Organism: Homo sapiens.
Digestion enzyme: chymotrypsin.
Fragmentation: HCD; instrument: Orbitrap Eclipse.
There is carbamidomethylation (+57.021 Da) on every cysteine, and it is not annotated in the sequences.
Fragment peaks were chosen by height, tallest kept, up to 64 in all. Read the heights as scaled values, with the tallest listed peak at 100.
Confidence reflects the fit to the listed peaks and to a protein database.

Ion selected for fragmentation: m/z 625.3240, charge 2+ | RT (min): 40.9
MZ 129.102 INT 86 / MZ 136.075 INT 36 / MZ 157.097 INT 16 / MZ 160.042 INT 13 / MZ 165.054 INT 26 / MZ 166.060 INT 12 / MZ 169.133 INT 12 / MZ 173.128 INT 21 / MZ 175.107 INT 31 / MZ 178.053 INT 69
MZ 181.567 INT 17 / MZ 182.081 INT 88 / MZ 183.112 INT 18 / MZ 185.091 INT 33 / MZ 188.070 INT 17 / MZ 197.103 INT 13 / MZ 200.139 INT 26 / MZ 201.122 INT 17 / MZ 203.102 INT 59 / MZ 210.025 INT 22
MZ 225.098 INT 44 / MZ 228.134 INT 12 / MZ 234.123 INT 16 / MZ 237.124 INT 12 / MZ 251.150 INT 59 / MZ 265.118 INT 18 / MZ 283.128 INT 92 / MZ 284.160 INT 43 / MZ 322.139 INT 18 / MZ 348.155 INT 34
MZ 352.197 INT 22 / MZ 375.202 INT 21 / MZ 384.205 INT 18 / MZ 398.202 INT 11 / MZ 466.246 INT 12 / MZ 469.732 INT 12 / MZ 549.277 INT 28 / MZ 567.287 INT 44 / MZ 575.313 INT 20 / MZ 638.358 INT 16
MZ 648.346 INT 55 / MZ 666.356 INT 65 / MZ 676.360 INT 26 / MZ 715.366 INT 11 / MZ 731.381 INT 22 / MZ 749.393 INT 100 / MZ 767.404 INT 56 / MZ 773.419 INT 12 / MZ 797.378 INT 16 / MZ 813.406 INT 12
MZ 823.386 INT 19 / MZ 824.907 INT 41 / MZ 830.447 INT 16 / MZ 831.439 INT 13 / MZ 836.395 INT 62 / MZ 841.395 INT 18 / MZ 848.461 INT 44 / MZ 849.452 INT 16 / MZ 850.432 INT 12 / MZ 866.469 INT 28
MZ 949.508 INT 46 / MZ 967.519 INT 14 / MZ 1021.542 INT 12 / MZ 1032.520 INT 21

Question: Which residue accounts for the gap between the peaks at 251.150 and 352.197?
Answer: Measured gap 101.047 versus residue mass 101.048: a match to threonine (T).

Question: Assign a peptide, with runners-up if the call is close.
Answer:
* LHTNTVTVTTY (confidence 0.99)

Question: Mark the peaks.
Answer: immonium Y (136.075), TV-CO internal (173.128), TT-CO internal (175.107), y1 (182.081), TV-H2O internal (183.112), TT-H2O internal (185.091), TV internal (201.122), TT internal (203.102), b2 (251.150), y2-H2O (265.118), y2 (283.128), b3 (352.197), b7-H2O++ (375.202), b7++ (384.205), b5-H2O (549.277), b5 (567.287), a6 (638.358), b6-H2O (648.346), b6 (666.356), b7-H2O (749.393), b7 (767.404), b8-H2O (848.461), b8-NH3 (849.452), b8 (866.469), b9-H2O (949.508), b9 (967.519)

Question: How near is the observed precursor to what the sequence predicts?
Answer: The deviation from the calculated m/z of 625.3248 is -1.3 ppm.

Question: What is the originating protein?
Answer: Neurobeachin (NBEA, Q8NFP9), residues 800 to 810.